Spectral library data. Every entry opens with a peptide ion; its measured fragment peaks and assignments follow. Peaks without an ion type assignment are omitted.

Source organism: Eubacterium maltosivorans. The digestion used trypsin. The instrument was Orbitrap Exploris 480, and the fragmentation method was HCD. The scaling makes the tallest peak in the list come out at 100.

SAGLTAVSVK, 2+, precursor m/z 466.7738
> 129.102 / 9% <y1-H2O>
> 131.081 / 100% <a2>
> 147.113 / 9% <y1>
> 159.076 / 50% <b2>
> 216.098 / 39% <b3>
> 333.211 / 17% <y3>
> 378.739 / 7% <y8-H2O 2+>
> 432.283 / 10% <y4>
> 503.317 / 15% <y5>
> 604.366 / 60% <y6>
> 717.453 / 11% <y7>
> 774.469 / 90% <y8>
Probability correct: 99%